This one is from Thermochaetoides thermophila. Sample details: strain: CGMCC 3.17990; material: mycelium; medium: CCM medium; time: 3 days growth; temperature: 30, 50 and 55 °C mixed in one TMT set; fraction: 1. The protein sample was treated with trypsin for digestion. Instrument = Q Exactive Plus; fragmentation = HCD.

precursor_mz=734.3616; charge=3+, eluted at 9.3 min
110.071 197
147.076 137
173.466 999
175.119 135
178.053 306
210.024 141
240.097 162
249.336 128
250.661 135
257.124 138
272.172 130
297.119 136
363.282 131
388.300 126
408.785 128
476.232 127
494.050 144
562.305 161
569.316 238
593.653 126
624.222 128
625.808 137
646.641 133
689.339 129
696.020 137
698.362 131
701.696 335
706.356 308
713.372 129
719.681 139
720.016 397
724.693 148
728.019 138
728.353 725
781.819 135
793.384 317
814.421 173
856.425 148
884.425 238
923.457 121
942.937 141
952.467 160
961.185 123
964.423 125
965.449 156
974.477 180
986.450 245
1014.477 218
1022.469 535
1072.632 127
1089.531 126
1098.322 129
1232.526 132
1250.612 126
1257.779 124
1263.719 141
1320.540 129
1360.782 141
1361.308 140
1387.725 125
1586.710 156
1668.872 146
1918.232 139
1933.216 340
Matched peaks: 175.119 (y1) | 272.172 (y2) | 1250.612 (y12) | 625.808 (y12(2+)) | 942.937 (y20(2+)) | 562.305 (b4) | 706.356 (b6) | 793.384 (b7) | 965.449 (b19(2+)) | 713.372 (y6-17) | 814.421 (y7-17) | 1089.531 (y10-17) | 728.353 (parent-18(3+))
Plausible peptides:
- [TMT6plex]-SSSASGSASGSSSTTSTNRPR (good, 90%)
Mods: a TMT 6/10/11-plex tag on the N-terminus | Molecular formula: C81[13C]4H146N29[15N]O38 | Calculated mass: 2200.0519 Da | Error: +5.0 ppm | Matched intensity: 23% | Bond coverage: 7 of 20 | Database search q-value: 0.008 | Organism: Chaetomium thermophilum